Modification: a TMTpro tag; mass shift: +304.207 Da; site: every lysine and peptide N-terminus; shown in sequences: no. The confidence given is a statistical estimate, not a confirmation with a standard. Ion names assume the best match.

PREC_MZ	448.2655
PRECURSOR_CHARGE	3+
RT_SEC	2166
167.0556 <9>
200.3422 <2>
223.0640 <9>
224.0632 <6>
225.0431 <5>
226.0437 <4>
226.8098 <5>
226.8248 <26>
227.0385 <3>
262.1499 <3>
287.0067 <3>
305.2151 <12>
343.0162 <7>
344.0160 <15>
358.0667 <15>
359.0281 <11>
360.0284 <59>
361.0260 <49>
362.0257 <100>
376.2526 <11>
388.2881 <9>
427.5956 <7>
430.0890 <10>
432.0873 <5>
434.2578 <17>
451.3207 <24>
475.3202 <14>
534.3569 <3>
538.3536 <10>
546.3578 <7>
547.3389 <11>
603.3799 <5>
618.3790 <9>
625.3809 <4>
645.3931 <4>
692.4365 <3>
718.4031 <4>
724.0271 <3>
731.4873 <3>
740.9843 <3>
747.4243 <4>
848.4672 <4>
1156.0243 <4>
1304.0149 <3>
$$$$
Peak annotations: y1 +K 451.3207, y2 +S 538.3536, y3 +S 625.3809, b1 +A 376.2526, b2 +V 475.3202, b3 +A 546.3578, b4 +G 603.3799, b5 +D 718.4031, cleaved tag 305.2151
Candidates:
- AVAGDSSK (confidence 99%)
Mods: only the fixed ones; Molecular formula: C45[13C]14H101N11[15N]4O19; Calculated monoisotopic mass: 1341.7749 Da; Backbone bonds with an ion: 7 of 7; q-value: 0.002; From protein: Basal-body rod modification protein FlgD (flgD, Q6MHY7); Protein's organism: Bdellovibrio bacteriovorus; Observed mass: 1341.775 Da

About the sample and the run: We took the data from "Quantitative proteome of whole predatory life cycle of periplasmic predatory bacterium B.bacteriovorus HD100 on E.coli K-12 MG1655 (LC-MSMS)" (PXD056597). Organism(s): Bdellovibrio bacteriovorus HD100. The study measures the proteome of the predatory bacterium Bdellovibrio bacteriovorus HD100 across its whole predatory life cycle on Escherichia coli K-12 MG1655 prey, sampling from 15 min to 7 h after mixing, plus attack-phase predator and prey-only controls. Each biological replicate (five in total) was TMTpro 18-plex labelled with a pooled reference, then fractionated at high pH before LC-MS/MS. Sample conditions: strain: HD100 and K-12 MG1655; material: cell pellet; genotype: wild type; medium: Ca/HEPES buffer. The proteins underwent trypsin digestion. Measured on Orbitrap Fusion Lumos.